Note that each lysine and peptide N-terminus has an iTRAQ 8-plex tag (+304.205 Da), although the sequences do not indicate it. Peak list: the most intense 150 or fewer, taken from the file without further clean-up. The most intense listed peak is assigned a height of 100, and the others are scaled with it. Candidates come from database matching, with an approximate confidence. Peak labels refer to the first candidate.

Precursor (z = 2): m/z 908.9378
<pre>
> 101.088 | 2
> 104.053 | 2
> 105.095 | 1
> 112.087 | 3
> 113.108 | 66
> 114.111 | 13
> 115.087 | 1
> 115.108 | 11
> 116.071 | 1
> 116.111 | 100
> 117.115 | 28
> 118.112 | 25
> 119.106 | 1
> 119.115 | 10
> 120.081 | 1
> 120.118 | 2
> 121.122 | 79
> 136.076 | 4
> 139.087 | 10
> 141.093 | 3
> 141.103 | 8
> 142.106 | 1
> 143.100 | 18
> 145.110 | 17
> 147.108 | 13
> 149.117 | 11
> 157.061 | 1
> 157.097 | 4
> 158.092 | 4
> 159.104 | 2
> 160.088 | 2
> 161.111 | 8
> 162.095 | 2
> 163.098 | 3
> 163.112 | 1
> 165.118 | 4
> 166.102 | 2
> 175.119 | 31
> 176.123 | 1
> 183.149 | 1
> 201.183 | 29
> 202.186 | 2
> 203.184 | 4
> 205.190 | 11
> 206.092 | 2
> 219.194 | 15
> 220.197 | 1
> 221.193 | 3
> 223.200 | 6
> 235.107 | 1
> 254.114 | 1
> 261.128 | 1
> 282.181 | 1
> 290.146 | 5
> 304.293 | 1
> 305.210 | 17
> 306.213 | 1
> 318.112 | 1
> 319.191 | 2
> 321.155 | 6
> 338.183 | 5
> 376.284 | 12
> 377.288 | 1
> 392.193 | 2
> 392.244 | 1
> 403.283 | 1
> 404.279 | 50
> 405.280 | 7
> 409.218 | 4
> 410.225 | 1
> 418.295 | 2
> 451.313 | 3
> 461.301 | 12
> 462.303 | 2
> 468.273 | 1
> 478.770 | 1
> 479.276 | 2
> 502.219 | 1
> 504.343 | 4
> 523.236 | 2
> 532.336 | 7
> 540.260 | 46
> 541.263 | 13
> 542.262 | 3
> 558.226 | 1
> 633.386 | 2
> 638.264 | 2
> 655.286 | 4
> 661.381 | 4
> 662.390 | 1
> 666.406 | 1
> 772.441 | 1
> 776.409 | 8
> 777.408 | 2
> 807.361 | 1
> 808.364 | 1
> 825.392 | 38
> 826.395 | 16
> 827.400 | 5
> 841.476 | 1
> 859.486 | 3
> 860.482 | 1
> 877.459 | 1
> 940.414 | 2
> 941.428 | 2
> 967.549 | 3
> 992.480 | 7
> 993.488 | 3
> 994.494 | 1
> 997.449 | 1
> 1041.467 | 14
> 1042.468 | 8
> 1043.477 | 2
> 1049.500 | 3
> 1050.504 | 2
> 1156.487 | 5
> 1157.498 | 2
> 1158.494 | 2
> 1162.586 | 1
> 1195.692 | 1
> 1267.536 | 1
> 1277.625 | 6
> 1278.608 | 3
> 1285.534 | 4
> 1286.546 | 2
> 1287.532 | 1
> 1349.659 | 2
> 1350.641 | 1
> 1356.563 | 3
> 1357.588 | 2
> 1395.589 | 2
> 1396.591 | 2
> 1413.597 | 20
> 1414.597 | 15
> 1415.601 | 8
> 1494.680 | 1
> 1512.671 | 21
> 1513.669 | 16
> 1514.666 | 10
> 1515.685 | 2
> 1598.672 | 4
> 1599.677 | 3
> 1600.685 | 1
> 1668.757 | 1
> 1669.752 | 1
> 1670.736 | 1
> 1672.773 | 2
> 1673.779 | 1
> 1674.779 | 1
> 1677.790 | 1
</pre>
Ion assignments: 175.119: y1, 338.183: y2, 409.218: y3, 540.260: y4, 655.286: y5, 825.392: y7, 940.414: y8, 1041.467: y9, 1156.487: y10, 1285.534: y11, 1356.563: y12, 1413.597: y13, 404.279: b1, 461.301: b2, 532.336: b3, 661.381: b4, 776.409: b5, 877.459: b6, 992.480: b7, 1049.500: b8, 1162.586: b9, 1277.625: b10, 158.092: y1-NH3, 321.155: y2-NH3, 392.193: y3-NH3, 523.236: y4-NH3, 638.264: y5-NH3, 1267.536: y11-H2O, 1395.589: y13-H2O, 376.284: a1, 504.343: a3, 633.386: a4, 235.107: AY internal, 318.112: DMA internal, 104.053: Imm-M, 112.087: Imm-R-NH3, 136.076: Imm-Y, 305.210: tag ion, 113.108: reporter ion, 114.111: reporter ion, 115.108: reporter ion, 116.111: reporter ion, 117.115: reporter ion, 118.112: reporter ion, 119.106: reporter ion, 119.115: reporter ion, 120.118: reporter ion, 121.122: reporter ion, 176.123: y1 isotope, 306.213: tag ion isotope, 377.288: a1 isotope, 405.280: b1 isotope, 410.225: y3 isotope, 462.303: b2 isotope, 541.263: y4 isotope, 542.262: y4 2nd isotope, 777.408: b5 isotope, 826.395: y7 isotope, 827.400: y7 2nd isotope, 993.488: b7 isotope, 994.494: b7 2nd isotope, 1042.468: y9 isotope, 1043.477: y9 2nd isotope, 1050.504: b8 isotope, 1157.498: y10 isotope, 1158.494: y10 2nd isotope, 1286.546: y11 isotope, 1396.591: y13-H2O isotope, 1414.597: y13 isotope, 1415.601: y13 2nd isotope
ID: VGAEDTDGIDMAYR (99%)
PTMs: only the fixed ones
Precursor error: -0.3 ppm
Matched intensity: 72%
Backbone bonds with an ion: 13 of 13
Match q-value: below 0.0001
Observed mass: 1815.861 Da

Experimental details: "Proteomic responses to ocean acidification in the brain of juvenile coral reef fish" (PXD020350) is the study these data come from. The biological material was derived from Acanthochromis polyacanthus. Sample conditions: material: whole brain; time: juvenile, 5 weeks old; extract: protein, tryptic peptides, SCX fractionated; mixed channels: control and elevated CO2 (short-term, long-term, inter-generational) for sensitive and tolerant parental phenotypes. Protein cleavage by trypsin. Spectra were acquired on Q Exactive HF.